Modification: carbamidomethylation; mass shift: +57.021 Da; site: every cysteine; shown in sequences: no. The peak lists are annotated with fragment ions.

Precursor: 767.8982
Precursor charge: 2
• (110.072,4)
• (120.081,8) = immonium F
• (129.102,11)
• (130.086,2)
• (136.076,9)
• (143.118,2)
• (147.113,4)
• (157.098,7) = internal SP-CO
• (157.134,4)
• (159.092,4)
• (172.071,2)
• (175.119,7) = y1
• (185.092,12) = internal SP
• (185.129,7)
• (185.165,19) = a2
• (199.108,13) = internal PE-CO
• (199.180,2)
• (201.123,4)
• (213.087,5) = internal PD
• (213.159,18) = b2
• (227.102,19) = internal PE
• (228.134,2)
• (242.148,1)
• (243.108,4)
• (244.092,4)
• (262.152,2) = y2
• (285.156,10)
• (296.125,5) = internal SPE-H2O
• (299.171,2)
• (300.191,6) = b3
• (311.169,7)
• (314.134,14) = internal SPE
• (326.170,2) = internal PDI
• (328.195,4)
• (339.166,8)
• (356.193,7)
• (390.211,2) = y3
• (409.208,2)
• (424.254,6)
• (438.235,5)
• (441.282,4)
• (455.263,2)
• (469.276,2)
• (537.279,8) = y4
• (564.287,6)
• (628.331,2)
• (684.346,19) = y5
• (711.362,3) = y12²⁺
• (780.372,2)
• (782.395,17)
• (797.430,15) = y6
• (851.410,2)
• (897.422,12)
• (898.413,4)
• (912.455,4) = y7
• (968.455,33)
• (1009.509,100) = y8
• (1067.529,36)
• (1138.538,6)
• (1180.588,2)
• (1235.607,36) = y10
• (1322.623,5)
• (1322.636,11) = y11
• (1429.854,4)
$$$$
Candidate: LVSPEPDIFFQSR (0.99)
Formula: C71H107N17O21
Mass error: -0.6 ppm
Explained intensity: 57%
Backbone bonds with an ion: 11 of 12
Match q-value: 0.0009
Protein's organism: Nematostella vectensis
Precursor neutral mass: 1533.782 Da
Cleavage: one end was not made by the enzyme

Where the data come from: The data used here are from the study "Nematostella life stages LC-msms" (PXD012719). Derived from Nematostella vectensis. Digestion enzyme: trypsin. Spectrometer: Q Exactive. The peak lists were processed by MaxQuant, which moves fragments of known charge to their 1+ m/z.